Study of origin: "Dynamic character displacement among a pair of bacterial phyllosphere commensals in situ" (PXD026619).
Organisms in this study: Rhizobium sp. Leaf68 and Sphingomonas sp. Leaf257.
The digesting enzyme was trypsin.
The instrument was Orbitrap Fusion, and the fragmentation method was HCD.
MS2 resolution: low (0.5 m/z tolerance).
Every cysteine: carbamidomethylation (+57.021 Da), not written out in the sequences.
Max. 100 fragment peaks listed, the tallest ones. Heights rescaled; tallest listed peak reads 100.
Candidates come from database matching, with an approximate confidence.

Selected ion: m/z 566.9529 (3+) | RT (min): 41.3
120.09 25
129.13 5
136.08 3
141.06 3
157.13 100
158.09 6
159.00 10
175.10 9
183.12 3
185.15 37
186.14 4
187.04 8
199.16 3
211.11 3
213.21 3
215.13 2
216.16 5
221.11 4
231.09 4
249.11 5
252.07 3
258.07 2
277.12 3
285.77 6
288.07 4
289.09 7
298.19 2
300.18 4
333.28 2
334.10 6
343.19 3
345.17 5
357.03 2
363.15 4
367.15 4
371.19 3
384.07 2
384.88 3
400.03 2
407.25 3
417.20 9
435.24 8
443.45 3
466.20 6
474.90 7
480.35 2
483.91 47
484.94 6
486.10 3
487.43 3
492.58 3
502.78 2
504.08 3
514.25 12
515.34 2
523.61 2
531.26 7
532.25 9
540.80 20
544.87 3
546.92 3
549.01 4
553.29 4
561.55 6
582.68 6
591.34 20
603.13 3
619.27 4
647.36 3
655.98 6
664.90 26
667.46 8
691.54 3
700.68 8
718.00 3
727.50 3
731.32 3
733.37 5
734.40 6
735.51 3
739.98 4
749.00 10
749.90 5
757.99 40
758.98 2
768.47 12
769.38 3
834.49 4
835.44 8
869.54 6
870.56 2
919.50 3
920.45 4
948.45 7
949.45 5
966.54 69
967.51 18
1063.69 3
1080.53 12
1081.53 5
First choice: ALN(deam)AFTNPTTNSYKR, 50% or AIN(deam)AFTNPTTNSYKR, 50%
Precursor neutral mass: 1697.837 Da
Peak assignments (best match): imm(F) = 120.09; imm(Y) = 136.08; a2 or y1-H2O = 157.13; y1 = 175.10; b2 = 185.15; b3 = 300.18; b4 = 371.19; y7++ = 435.24; y8++ = 483.91; y9-NH3++ or y9-H2O++ = 532.25; y9++ = 540.80; y4 = 553.29; y10++ or a6 = 591.34; b6 = 619.27; y11++ = 664.90; y5 = 667.46; y12++ = 700.68; b7 = 733.37; y13-H2O++ = 749.00; y13++ = 757.99; y6 = 768.47; y6 isotope = 769.38; y7 = 869.54; y7 isotope = 870.56; y8 = 966.54; y8 isotope = 967.51; y9 = 1080.53; y9 isotope = 1081.53